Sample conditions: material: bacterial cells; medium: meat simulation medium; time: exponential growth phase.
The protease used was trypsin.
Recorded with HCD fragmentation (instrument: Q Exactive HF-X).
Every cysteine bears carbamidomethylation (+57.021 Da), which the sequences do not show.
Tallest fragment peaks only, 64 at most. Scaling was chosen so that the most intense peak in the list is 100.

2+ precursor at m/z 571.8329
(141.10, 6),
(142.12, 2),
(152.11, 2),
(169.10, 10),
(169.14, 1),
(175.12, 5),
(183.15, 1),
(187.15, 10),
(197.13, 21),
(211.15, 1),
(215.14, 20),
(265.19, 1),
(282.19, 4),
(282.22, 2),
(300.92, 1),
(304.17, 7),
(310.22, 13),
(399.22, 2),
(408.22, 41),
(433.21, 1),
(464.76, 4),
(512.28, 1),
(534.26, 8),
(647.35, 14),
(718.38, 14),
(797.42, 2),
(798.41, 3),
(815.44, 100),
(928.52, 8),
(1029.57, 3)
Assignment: LTIPALTEER
P(correct): 99%
Theoretical neutral mass: 1141.6343 Da; Precursor error: +14.8 ppm; Matched intensity: 97%; Cleavages seen: 9 of 9; Organism: Brochothrix thermosphacta
Ion assignments: y1 175.12 | y2 304.17 | y3 433.21 | y4 534.26 | y5 647.35 | y6 718.38 | y7 815.44 | y7^2+ 408.22 | y8 928.52 | y8^2+ 464.76 | y9 1029.57 | b2 215.14 | y7-H2O 797.42 | y7-NH3 798.41 | y7-H2O^2+ 399.22 | b2-H2O 197.13 | b3-H2O 310.22 | a2 187.15 | internal PA-CO 141.10 | internal PA 169.10 | internal IP-CO 183.15 | internal IP 211.15 | internal IPA 282.19 | internal PALTE 512.28